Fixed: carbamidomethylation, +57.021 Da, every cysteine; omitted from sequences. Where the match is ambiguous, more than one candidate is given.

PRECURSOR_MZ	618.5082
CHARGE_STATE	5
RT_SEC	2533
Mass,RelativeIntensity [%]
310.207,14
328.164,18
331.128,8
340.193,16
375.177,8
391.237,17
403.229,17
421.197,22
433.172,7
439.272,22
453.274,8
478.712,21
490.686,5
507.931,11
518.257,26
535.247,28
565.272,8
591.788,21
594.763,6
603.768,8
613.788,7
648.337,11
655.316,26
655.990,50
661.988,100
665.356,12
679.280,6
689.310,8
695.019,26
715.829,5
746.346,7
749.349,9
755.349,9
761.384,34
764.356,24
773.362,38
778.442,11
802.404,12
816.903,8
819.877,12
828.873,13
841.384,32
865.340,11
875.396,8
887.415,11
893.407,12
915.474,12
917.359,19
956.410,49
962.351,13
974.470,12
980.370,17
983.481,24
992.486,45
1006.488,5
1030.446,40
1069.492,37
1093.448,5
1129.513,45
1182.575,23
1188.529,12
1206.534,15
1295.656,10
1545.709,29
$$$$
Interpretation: YAAISQDSGLVPIVEPEILLDGEHDIDR with an aluminium ion in place of three protons (+23.958 Da) (unlocalised), probability 90%
Explained peaks:
661.988	y17^3+
956.410	y8
992.486	y17^2+
773.362	y13^2+
1069.492	y9
841.384	y7
1545.709	y13
535.247	y9^2+
655.316	y5
518.257	y4
695.019	y18^3+
983.481	y17-H2O^2+
764.356	y13-H2O^2+
1182.575	y10
421.197	y7^2+
591.788	y10^2+
478.712	y8^2+
328.164	y5^2+
403.229	y3
828.873	y14-H2O^2+
893.407	b9
648.337	y11^2+
887.415	y15^2+
1295.656	y11
749.349	b7
875.396	b9-H2O
689.310	internal PIVEPE(+23.96)
331.128	internal SQD
1006.488	b10
715.829	y12-H2O^2+

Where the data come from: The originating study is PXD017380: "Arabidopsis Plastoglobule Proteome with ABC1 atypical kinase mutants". The sample is from Arabidopsis thaliana. Conditions of this sample: strain: Col-0; time: 2.5 weeks growth; medium: soil, 16 hour photoperiod. For digestion, trypsin was used. Acquisition was done on Q Exactive.